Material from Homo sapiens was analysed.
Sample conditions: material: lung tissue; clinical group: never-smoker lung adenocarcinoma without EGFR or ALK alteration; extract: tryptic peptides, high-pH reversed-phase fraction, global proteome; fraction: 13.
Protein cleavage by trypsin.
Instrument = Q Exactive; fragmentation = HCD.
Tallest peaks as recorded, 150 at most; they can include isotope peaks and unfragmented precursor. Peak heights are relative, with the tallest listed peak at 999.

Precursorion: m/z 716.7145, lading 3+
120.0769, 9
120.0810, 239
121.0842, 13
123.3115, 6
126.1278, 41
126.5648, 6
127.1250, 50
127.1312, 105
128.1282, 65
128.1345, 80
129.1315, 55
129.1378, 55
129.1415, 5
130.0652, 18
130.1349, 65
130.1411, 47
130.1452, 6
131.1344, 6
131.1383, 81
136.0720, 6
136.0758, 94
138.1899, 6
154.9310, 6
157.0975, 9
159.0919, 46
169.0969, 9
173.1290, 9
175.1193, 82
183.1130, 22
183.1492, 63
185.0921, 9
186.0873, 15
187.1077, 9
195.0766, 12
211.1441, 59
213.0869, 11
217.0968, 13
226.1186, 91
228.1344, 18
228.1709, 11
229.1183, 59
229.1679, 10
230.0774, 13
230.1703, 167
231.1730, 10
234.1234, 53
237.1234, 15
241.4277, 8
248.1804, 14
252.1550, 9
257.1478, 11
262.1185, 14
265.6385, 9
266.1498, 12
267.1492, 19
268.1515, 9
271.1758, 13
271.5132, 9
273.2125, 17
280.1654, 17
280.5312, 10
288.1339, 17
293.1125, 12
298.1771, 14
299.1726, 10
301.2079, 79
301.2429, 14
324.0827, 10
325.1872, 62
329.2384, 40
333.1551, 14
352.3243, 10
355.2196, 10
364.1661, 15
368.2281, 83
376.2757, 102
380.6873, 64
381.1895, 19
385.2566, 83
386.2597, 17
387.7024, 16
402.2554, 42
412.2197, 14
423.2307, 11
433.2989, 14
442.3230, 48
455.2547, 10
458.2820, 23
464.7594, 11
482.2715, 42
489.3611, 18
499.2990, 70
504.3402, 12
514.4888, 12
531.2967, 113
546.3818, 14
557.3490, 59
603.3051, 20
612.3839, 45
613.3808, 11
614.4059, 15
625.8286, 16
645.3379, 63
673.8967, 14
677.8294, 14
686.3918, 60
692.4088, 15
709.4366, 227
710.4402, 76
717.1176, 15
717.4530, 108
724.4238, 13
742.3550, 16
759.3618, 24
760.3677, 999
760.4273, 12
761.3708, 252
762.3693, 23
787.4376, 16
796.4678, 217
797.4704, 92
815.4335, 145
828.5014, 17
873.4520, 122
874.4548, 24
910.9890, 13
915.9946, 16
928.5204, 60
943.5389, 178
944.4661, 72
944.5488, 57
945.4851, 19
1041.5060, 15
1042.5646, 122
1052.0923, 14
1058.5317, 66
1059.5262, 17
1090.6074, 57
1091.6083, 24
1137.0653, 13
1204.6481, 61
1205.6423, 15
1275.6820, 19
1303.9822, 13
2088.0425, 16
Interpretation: (tmt)-ATENDIANFFSPLNPIR
Certainty: confident
Other possibilities: -
Precursor mass error: +0.1 ppm; Intensity explained: 72%; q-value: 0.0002; Protein match: Heterogeneous nuclear ribonucleoprotein H3 (HNRNPH3, P31942); Position in protein: 206-222; Precursor neutral mass: 2147.122 Da; Stretches of unproven order: P15-I16
Peak identities: y1 = 175.1193, y3 = 385.2566, y4 = 499.2990, y5 = 612.3839, y6 = 709.4366, y6²⁺ = 355.2196, y7 = 796.4678, y8 = 943.5389, y9 = 1090.6074, y10 = 1204.6481, y11 = 1275.6820, b1 = 301.2079, b2 = 402.2554, b3 = 531.2967, b4 = 645.3379, b5 = 760.3677, b6 = 873.4520, b8 = 1058.5317, y2-NH3 = 271.1758, y3-NH3 = 368.2281, y4-NH3 = 482.2715, y6-NH3 = 692.4088, b5-H2O = 742.3550, b8-NH3 = 1041.5060, a1 = 273.2125, internal-SP-CO = 157.0975, internal-PL-CO = 183.1492, internal-SP = 185.0921, internal-AN = 186.0873, internal-PL = 211.1441, internal-LN = 228.1344, internal-DI = 229.1183, internal-ND = 230.0774, internal-NF-CO = 234.1234, internal-NF = 262.1185, internal-SPL-H2O = 280.1654, internal-SPL = 298.1771, internal-IAN = 299.1726, internal-PLN = 325.1872, internal-ANF = 333.1551, internal-SPLN = 412.2197, imm. F = 120.0810, tag ion = 230.1703, reporter ion = 126.1278, reporter ion = 127.1250, reporter ion = 127.1312, reporter ion = 128.1282, reporter ion = 128.1345, reporter ion = 129.1315, reporter ion = 129.1378, reporter ion = 129.1415, reporter ion = 130.1349, reporter ion = 130.1411, reporter ion = 130.1452, reporter ion = 131.1344, reporter ion = 131.1383, imm. F isotope = 121.0842, tag ion isotope = 231.1730, y3 isotope = 386.2597, y6 isotope = 710.4402, b5 isotope = 761.3708, b5 2nd isotope = 762.3693, y7 isotope = 797.4704, b6 isotope = 874.4548, y8 isotope = 944.5488, b8 isotope = 1059.5262, y9 isotope = 1091.6083, y10 isotope = 1205.6423